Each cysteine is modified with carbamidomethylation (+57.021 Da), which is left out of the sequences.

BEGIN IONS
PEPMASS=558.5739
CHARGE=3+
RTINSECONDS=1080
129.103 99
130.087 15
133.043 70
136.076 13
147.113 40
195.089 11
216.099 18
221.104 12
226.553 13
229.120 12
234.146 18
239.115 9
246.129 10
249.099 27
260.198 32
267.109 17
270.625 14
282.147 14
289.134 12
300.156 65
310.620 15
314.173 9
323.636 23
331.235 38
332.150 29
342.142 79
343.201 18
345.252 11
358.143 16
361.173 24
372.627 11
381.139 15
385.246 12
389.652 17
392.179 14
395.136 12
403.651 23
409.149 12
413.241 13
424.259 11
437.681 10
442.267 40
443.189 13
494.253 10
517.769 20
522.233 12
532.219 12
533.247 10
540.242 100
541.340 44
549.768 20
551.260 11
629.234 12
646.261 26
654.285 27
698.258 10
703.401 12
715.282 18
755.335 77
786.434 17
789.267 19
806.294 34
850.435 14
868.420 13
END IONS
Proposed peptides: {"CKNENCITNPTHGE": 0.99}
Monoisotopic mass: 1672.6934 Da; Mass error: +3.9 ppm; Matched intensity: 38%; Bond coverage: 9 of 13; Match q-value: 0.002; Species: Fervidobacterium pennivorans; Precursor neutral mass: 1672.700 Da; Specificity: one end was not made by the enzyme; Residues whose order the peaks leave open: C1-K2, N3-E4, H12-E14
Peak identities: 133.04 (a1) | 270.63 (y5^2) | 289.13 (b2) | 323.64 (b5^2) | 342.14 (y3) | 395.14 (b6-NH3^2) | 403.65 (b6^2) | 443.19 (y4) | 522.23 (y5-H2O) | 532.22 (b4) | 540.24 (y5) | 629.23 (b5-NH3) | 646.26 (b5) | 654.29 (y6) | 755.34 (y7) | 789.27 (b6-NH3) | 806.29 (b6) | 868.42 (y8)

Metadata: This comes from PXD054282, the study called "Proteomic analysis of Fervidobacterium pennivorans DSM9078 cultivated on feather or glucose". Sample from Fervidobacterium pennivorans DSM 9078. Recorded for this sample: strain: DSM 9078; genome: CP003260. Protein digestion was performed with trypsin. What were the spectra measured on? Orbitrap Exploris 480.